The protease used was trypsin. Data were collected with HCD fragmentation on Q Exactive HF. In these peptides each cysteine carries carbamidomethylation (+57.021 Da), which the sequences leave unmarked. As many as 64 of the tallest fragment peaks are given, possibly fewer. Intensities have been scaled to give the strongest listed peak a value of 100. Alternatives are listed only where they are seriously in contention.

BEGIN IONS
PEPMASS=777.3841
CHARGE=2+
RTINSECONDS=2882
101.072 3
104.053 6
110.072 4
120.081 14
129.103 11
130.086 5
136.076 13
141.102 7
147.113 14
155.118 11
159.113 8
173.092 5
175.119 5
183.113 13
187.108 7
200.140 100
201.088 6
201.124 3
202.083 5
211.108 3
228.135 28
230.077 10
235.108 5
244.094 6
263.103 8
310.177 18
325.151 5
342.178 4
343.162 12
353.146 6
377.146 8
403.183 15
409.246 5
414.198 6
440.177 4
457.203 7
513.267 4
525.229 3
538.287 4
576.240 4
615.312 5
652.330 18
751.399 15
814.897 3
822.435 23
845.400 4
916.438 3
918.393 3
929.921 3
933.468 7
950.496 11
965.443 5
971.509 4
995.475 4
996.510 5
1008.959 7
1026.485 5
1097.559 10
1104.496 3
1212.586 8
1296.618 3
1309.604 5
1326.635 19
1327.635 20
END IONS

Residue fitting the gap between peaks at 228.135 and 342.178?
Gap 114.043: asparagine (N), residue mass 114.043.

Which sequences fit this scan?
  NINDFQAVNEVYK (prob. 99%)

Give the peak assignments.
Imm-Q = 101.07, Imm-F = 120.08, y_1-H2O = 129.10, y_1-NH3 = 130.09, Imm-Y = 136.08, y_1 = 147.11, a_2 = 200.14, internal ND-CO = 202.08, b_2-NH3 = 211.11, b_2 = 228.14, internal ND = 230.08, internal DF-CO = 235.11, internal NE = 244.09, internal DF = 263.10, y_2 = 310.18, b_3-NH3 = 325.15, b_3 = 342.18, internal IND = 343.16, internal NDF = 377.15, y_3 = 409.25, internal AVNE = 414.20, b_4-NH3 = 440.18, b_4 = 457.20, y_4 = 538.29, y_5 = 652.33, y_6 = 751.40, y_7 = 822.44, y_8-NH3 = 933.47, y_8 = 950.50, y_9 = 1097.56, y_10 = 1212.59, y_11-NH3 = 1309.60, y_11 = 1326.64, y_11+i = 1327.64

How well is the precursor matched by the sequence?
The calculated value is m/z 777.3834, and the resulting error is +0.9 ppm.

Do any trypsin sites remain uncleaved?
None present.

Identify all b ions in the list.
b2, b3 and b4.